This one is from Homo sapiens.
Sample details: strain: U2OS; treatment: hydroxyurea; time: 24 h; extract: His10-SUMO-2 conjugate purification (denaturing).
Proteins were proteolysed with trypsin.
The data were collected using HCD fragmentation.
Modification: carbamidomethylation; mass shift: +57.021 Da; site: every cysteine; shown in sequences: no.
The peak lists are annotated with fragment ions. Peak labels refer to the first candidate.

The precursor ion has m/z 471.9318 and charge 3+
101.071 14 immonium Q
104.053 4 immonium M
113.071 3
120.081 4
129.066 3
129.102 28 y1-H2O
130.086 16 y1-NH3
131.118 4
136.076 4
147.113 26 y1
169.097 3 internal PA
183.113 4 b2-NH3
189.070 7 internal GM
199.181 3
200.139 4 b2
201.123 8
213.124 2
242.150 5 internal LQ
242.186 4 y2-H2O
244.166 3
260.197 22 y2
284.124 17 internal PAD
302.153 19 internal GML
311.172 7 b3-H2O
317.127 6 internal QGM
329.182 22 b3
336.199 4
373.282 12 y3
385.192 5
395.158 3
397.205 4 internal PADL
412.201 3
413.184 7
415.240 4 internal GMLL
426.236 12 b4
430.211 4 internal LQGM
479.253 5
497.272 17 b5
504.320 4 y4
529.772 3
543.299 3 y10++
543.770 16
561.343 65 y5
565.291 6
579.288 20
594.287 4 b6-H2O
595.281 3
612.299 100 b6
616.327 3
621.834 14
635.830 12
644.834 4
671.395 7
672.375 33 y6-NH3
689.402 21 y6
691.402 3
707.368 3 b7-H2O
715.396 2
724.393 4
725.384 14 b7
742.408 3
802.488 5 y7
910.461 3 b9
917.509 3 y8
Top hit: KAEPADLQGMLLK
ID confidence: 99%
Elemental formula: C62H108N16O19S
Monoisotopic mass: 1412.7697 Da
Backbone bonds with an ion: 11 of 12
Protein's organism: Homo sapiens
Precursor neutral mass: 1412.774 Da
Order not shown by the fragments: K1-A2